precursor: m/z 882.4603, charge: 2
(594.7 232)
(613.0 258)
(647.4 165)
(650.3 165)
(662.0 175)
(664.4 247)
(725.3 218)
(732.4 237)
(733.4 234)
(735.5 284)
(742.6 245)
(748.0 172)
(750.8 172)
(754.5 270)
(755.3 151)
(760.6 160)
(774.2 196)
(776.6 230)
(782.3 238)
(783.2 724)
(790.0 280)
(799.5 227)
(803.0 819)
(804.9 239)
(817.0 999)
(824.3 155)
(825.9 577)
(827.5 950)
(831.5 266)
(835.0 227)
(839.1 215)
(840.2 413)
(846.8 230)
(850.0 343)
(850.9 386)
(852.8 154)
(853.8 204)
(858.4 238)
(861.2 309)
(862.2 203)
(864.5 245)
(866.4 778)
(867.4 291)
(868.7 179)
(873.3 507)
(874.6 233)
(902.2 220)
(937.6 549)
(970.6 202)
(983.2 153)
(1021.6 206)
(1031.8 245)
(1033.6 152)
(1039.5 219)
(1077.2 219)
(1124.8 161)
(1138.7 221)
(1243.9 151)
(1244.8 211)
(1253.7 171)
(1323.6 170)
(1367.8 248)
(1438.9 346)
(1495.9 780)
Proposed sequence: (tmt)-FSSLYPDNTLAGHI
Confidence: 0.99
Formula: C78[13C]4H123N18[15N]O24
Monoisotopic mass: 1762.9093 Da
Precursor mass error: -1.8 ppm
Bond coverage: 8 of 13
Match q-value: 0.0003
Protein match: Lanosterol synthase (Lss, P48450)
Position in protein: 720-733
Protein's organism: Rattus norvegicus
Stretches of unproven order: F1-L4, N8-L10
Fragment ions:
(594.7 232) <none>
(613.0 258) <none>
(647.4 165) <none>
(650.3 165) <none>
(662.0 175) <none>
(664.4 247) <b4>
(725.3 218) <y7>
(732.4 237) <none>
(733.4 234) <none>
(735.5 284) <none>
(742.6 245) <none>
(748.0 172) <none>
(750.8 172) <none>
(754.5 270) <none>
(755.3 151) <none>
(760.6 160) <none>
(774.2 196) <none>
(776.6 230) <none>
(782.3 238) <none>
(783.2 724) <none>
(790.0 280) <none>
(799.5 227) <a5>
(803.0 819) <none>
(804.9 239) <none>
(817.0 999) <b13²⁺>
(824.3 155) <none>
(825.9 577) <none>
(827.5 950) <b5>
(831.5 266) <none>
(835.0 227) <none>
(839.1 215) <none>
(840.2 413) <y8>
(846.8 230) <none>
(850.0 343) <none>
(850.9 386) <none>
(852.8 154) <none>
(853.8 204) <none>
(858.4 238) <none>
(861.2 309) <none>
(862.2 203) <none>
(864.5 245) <none>
(866.4 778) <none>
(867.4 291) <none>
(868.7 179) <none>
(873.3 507) <precursor-H2O²⁺>
(874.6 233) <none>
(902.2 220) <none>
(937.6 549) <y9>
(970.6 202) <none>
(983.2 153) <none>
(1021.6 206) <b7-H2O>
(1031.8 245) <none>
(1033.6 152) <none>
(1039.5 219) <b7>
(1077.2 219) <none>
(1124.8 161) <none>
(1138.7 221) <none>
(1243.9 151) <none>
(1244.8 211) <none>
(1253.7 171) <none>
(1323.6 170) <none>
(1367.8 248) <b10>
(1438.9 346) <b11>
(1495.9 780) <b12>

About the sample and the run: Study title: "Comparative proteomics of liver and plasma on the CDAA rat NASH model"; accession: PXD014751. This one is from Rattus norvegicus. Sample conditions: strain: Han Wistar (RjHan:WI); time: 12 weeks on diet; diet: CDAA and CSAA animals mixed in one TMT plex. Peptides were produced with trypsin as the protease. Spectra were recorded on Orbitrap Fusion Lumos using CID fragmentation. The fragment scans are low resolution (about ±0.5 m/z).